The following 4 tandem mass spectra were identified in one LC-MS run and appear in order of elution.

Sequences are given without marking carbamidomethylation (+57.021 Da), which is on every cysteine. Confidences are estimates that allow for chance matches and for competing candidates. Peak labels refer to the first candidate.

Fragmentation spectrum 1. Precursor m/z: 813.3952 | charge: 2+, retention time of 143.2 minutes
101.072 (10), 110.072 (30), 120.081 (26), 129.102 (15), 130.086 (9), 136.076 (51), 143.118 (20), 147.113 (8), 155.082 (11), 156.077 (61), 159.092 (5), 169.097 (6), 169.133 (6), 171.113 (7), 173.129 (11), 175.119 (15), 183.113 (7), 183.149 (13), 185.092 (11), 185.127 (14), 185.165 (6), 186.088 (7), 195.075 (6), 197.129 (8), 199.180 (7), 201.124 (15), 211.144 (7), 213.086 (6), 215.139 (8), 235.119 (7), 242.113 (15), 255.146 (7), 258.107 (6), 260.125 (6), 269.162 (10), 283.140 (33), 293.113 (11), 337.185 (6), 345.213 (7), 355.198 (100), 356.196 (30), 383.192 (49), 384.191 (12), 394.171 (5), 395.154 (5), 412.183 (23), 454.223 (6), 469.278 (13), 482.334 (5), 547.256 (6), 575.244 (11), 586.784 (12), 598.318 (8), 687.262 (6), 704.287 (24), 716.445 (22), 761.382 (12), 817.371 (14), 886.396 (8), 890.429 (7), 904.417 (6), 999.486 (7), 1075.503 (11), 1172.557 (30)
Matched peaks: 156.08 [y1 +H], 269.16 [y2 +L], 356.20 [y3 +S], 469.28 [y4 +I], 598.32 [y5 +E], 761.38 [y6 +Y], 890.43 [y7 +E], 1075.50 [y9 +GQ], 1172.56 [y10 +P], 586.78 [y10(2+)], 213.09 [b2 +[-17.0265]-QT], 383.19 [b4 +GL], 454.22 [b5 +A], 195.08 [b2-18], 185.09 [a2], 242.11 [a3], 355.20 [a4], 283.14 [internal-PGQ], 412.18 [internal-PGQE], 575.24 [internal-PGQEY], 704.29 [internal-PGQEYE], 101.07 [imm Q], 110.07 [imm H], 136.08 [imm Y]
Putative peptide: [-17.0265]-QTGLAPGQEYEISLH (confidence 99%)
Precursor mass error: +1.6 ppm

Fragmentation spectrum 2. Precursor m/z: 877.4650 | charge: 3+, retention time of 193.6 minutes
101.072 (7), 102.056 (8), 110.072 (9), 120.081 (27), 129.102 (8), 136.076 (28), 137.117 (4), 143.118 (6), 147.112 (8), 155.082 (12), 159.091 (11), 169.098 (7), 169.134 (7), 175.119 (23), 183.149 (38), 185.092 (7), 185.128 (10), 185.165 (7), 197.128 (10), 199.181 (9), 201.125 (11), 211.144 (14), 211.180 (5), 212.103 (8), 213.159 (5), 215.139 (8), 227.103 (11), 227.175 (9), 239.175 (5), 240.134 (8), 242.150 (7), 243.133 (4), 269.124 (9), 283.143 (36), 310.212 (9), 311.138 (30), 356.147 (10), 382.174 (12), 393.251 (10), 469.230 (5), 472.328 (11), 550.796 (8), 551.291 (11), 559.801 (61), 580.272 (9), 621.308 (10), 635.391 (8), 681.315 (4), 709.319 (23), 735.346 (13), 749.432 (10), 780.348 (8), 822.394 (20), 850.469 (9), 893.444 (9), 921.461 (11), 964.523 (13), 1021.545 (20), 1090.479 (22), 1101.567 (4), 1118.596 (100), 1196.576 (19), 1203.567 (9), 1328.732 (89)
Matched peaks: 175.12 [y1 +R], 472.33 [y4 +AIL], 635.39 [y5 +Y], 749.43 [y6 +N], 850.47 [y7 +T], 964.52 [y8 +N], 1021.55 [y9 +G], 1118.60 [y10 +P], 559.80 [y10(2+)], 1328.73 [y12 +PI], 311.14 [b2 +FY], 382.17 [b3 +A], 621.31 [b6 +PAA], 735.35 [b8 +GG], 1090.48 [b11 +PEE], 1203.57 [b12 +L], 1101.57 [y10-17], 550.80 [y10-18(2+)], 551.29 [y10-17(2+)], 283.14 [a2], 155.08 [internal-GP], 169.10 [internal-AP], 169.13 [internal-VP-28], 183.15 [internal-PI-28], 185.13 [internal-AI], 185.17 [internal-LV-28], 197.13 [internal-VP], 199.18 [internal-IL-28], 211.14 [internal-PI], 212.10 [internal-GGP], 213.16 [internal-LV], 215.14 [internal-EL-28], 227.10 [internal-PE], 227.18 [internal-IL], 240.13 [internal-APA], 243.13 [internal-EL], 269.12 [internal-PGN], 310.21 [internal-LVP], 356.15 [internal-PEE], 469.23 [internal-PEEL], 102.06 [imm E], 120.08 [imm F], 136.08 [imm Y]
Putative peptide: FYAPAAGGPEELVPIPGNTNYAILR (confidence 99%)
Precursor mass error: +7.3 ppm

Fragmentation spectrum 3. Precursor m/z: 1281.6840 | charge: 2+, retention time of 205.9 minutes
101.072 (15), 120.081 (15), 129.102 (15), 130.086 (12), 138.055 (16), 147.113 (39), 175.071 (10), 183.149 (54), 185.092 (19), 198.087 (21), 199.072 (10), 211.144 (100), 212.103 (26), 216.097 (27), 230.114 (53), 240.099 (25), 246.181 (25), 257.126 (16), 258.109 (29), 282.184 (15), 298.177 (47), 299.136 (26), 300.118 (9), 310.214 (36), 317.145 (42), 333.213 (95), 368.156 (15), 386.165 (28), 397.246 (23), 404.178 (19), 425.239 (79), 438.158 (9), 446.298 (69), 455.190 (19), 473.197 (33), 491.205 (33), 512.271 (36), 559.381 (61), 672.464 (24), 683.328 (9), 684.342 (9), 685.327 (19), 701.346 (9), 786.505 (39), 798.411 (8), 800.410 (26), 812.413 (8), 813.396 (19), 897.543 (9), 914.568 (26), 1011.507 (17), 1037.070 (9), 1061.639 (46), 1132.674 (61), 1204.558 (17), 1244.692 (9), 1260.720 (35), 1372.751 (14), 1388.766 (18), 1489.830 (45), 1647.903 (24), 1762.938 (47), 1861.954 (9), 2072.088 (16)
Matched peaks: 147.11 [y1 +K], 246.18 [y2 +V], 333.21 [y3 +S], 446.30 [y4 +L], 559.38 [y5 +L], 672.46 [y6 +L], 786.51 [y7 +N], 914.57 [y8 +Q], 1061.64 [y9 +F], 1132.67 [y10 +A], 1260.72 [y11 +Q], 1489.83 [y13 +TQ], 1647.90 [y15 +SA], 1762.94 [y16 +D], 175.07 [b2 +SS], 404.18 [b4 +TQ], 491.21 [b5 +S], 701.35 [b7 +PL], 800.41 [b8 +V], 129.10 [y1-18], 130.09 [y1-17], 897.54 [y8-17], 258.11 [b3-18], 386.17 [b4-18], 473.20 [b5-18], 683.33 [b7-18], 183.15 [internal-PL-28], 185.09 [internal-SP], 198.09 [internal-QS-18], 211.14 [internal-PL], 212.10 [internal-TQ-18], 216.10 [internal-QS], 230.11 [internal-TQ], 257.13 [internal-QQ], 298.18 [internal-SPL], 299.14 [internal-STQ-18], 310.21 [internal-PLV], 317.15 [internal-STQ], 397.25 [internal-SPLV], 425.24 [internal-PLVD], 512.27 [internal-PLVDS], 101.07 [imm Q], 120.08 [imm F]
Putative peptide: SSTQSPLVDSATQQAFQNLLLSVK (confidence 99%)
Precursor mass error: +7.7 ppm

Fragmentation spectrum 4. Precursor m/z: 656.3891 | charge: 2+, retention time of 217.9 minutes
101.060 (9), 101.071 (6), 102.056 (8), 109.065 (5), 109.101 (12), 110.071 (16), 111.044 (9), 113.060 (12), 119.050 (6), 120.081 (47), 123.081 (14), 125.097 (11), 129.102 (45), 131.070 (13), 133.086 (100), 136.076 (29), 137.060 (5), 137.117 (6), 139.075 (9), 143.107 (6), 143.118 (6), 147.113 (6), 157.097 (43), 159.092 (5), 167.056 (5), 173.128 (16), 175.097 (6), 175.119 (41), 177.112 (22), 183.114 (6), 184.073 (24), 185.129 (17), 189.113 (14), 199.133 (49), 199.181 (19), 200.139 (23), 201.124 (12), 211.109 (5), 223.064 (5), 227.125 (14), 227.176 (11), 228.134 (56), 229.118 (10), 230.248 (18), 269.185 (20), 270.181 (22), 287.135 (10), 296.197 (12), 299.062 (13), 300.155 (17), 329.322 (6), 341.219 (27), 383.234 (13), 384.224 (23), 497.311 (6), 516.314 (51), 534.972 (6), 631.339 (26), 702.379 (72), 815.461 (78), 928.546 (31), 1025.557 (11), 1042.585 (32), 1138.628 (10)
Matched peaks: 175.12 [y1 +R], 516.31 [y4 +LVE], 631.34 [y5 +D], 702.38 [y6 +A], 815.46 [y7 +L], 928.55 [y8 +L], 1042.59 [y9 +N], 157.10 [b1 +[+43.0058]-L], 270.18 [b2 +L], 384.22 [b3 +N], 497.31 [b4 +L], 287.14 [y2-17], 1025.56 [y9-17], 129.10 [a1], 300.16 [internal-LAD], 341.22 [internal-LNL], 102.06 [imm E]
Putative peptide: [+43.0058]-LLNLLADLVER (confidence 99%)
Precursor mass error: +6.0 ppm

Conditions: Species of origin: Homo sapiens. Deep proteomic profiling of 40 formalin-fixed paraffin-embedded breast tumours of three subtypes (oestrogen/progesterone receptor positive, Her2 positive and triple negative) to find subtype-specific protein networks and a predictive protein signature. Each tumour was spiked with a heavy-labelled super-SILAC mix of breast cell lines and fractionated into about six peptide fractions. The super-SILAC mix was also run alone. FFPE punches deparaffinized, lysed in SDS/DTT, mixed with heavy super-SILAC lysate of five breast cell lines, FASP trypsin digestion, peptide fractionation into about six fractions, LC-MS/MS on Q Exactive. How were the ions fragmented? By HCD.